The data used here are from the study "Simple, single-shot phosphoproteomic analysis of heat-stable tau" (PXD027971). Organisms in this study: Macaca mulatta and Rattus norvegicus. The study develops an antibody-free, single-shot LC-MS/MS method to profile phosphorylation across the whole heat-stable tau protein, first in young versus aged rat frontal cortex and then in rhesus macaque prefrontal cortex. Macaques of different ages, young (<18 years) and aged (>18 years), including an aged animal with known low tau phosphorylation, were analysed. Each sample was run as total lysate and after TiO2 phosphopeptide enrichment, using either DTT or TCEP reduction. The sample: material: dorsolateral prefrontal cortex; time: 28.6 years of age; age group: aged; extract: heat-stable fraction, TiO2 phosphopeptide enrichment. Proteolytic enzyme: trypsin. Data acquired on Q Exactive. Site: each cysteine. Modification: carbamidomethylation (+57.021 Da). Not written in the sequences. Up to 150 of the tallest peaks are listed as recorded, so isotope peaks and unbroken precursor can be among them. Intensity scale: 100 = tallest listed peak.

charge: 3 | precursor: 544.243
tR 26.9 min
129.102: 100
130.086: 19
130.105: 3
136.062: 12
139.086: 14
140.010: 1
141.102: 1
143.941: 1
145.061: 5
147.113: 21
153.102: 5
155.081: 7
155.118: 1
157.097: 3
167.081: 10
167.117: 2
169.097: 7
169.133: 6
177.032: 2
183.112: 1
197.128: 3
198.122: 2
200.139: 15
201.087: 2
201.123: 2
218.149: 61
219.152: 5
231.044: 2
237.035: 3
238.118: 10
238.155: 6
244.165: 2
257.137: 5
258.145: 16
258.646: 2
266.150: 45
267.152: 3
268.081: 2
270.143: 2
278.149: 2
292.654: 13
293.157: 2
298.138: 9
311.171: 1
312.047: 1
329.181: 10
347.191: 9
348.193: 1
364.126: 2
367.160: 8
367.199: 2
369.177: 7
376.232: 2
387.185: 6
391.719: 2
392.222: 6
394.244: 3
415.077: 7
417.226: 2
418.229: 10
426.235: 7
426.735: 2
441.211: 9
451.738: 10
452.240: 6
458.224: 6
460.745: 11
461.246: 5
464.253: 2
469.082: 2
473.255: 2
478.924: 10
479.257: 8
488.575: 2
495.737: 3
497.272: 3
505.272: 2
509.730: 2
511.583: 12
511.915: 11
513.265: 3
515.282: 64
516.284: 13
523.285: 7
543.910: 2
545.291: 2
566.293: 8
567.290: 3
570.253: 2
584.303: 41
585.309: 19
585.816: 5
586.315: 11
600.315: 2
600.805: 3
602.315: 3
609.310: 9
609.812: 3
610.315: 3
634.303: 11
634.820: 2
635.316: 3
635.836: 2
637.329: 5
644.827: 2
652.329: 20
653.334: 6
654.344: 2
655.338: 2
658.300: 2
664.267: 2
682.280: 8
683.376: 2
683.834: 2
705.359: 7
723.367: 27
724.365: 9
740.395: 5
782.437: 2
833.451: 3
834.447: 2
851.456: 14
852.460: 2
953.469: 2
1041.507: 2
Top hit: S(ph)PVKEEAKS(ph)PAEAK, probability 0.99
Modifications: phosphorylation on S1 and phosphorylation on S9 | Elemental formula: C63H109N17O29P2 | Calculated mass: 1629.7052 Da | Backbone bonds with an ion: 11 of 13 | Residues the ladder does not order: A7-K8
Fragment ions:
* 129.102 = y1-H2O+
* 515.282 = y5+
* 218.149 = y2+
* 266.150 = b3-H3PO4+
* 584.303 = y6-H3PO4+
* 723.367 = b7-H3PO4+
* 147.113 = y1+
* 652.329 = b6-H3PO4+
* 585.309 = y6-H3PO4+ isotope
* 130.086 = y1-NH3+
* 258.145 = y5++
* 200.139 = y2-H2O+
* 851.456 = b8-H3PO4+
* 292.654 = y6-H3PO4++
* 516.284 = y5+ isotope
* 511.583 = prec-H3PO4+++
* 511.915 = prec-H3PO4+++ isotope
* 586.315 = y6-H3PO4+ 2nd isotope
* 634.303 = y11++
* 329.181 = y3-H2O+
* 418.229 = y4+
* 167.081 = b2-H3PO4+
* 724.365 = b7-H3PO4+ isotope
* 441.211 = y8++
* 298.138 = PAE internal
* 347.191 = y3+
* 682.280 = y6+
* 426.235 = b8-H3PO4++
* 369.177 = PAEA internal
* 523.285 = b5-H3PO4+
* 169.097 = PA internal
* 458.224 = KEEA internal
* 653.334 = b6-H3PO4+ isotope
* 169.133 = PV-CO internal
* 392.222 = y8-H3PO4++
* 387.185 = KEE internal
* 219.152 = y2+ isotope
* 267.152 = b3-H3PO4+ isotope
* 130.105 = y1-H2O+ isotope
* 497.272 = y5-H2O+
* 394.244 = b4-H3PO4+
* 197.128 = PV internal
* 258.646 = y5++ isotope
* 852.460 = b8-H3PO4+ isotope
* 293.157 = y6-H3PO4++ isotope
* 664.267 = y6-H2O+
* 509.730 = b9-H3PO4++
* 683.834 = y12++
* 201.087 = EA internal
* 426.735 = b8-H3PO4++ isotope
* 364.126 = b3+
* 658.300 = b12-H3PO4++
* 488.575 = y13+++
* 683.376 = y13-H3PO4++
* 654.344 = PVKEEA internal
* 570.253 = y10++
* 201.123 = y2-NH3+
* 348.193 = y3+ isotope
* 141.102 = PA-CO internal
* 140.010 = a1+